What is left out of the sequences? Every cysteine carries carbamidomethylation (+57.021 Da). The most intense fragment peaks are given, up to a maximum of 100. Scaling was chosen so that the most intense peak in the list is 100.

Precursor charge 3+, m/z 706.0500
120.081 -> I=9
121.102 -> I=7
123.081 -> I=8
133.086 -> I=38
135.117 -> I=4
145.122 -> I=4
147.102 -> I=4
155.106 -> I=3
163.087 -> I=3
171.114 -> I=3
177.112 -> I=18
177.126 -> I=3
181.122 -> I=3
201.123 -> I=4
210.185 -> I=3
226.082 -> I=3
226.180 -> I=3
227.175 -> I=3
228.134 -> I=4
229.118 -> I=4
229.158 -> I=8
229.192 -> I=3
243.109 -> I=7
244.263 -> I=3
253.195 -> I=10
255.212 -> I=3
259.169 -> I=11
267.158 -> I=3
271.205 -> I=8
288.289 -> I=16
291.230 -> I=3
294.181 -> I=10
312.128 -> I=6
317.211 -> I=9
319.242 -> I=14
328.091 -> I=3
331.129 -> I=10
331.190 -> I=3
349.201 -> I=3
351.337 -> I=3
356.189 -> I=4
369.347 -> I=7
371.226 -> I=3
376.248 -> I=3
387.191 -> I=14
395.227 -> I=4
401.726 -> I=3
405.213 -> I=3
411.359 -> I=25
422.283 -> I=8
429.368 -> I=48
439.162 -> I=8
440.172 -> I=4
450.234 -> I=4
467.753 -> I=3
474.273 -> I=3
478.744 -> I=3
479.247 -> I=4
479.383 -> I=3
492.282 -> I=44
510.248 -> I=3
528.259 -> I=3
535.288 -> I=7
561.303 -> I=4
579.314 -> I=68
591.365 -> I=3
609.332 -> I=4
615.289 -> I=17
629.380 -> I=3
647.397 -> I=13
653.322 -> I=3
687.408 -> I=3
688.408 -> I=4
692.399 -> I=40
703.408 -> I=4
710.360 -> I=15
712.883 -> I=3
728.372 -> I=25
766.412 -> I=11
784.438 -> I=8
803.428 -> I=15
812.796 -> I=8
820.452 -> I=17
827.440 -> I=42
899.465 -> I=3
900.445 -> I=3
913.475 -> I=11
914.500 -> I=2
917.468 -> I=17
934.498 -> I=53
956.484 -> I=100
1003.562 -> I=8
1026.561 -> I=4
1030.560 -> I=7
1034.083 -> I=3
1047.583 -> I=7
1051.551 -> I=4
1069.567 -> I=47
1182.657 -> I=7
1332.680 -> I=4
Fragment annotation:
y2 +FK 294.181
y3 +T 395.227
y4 +P 492.282
y5 +S 579.314
y6 +I 692.399
y7 +Q 820.452
y8 +N 934.498
y8(2+) 467.753
y9 +L 1047.583
b4 528.259
b5 +S 615.289
b6 +L 728.372
b7 +V 827.440
b8 +E 956.484
b8(2+) 478.744
b9 +L 1069.567
b9(2+) 535.288
b10 +L 1182.657
b12(2+) +NQ 712.883
y4-H2O 474.273
y5-H2O 561.303
y7-NH3 803.428
y7-H2O(2+) 401.726
y8-NH3 917.468
y9-NH3 1030.560
b4-H2O 510.248
b6-H2O 710.360
b9-H2O 1051.551
a1 163.087
int(LS) 201.123
int(LL) 227.175
int(LN) 228.134
int(VE) 229.118
int(NQ) 243.109
int(SHS) 312.128
imm(F) 120.081
Candidate: [Carbamyl]-FLSHSLVELLNQISPTFK
Match confidence: almost certain, 99%
Modifications: carbamylation on the N-terminus | Formula: C98H154N24O28 | Monoisotopic mass: 2115.1364 Da | Cleavages seen: 13 of 17 | From protein: Clustered mitochondria protein homolog (CLUH, O75153)

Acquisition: The sample derives from Homo sapiens. Recorded for this sample: run type: fraction series; strain: HEK293; material: cells; dose: 250 µg peptide; fraction: 03. Proteins were digested with trypsin. Fragmentation technique: HCD.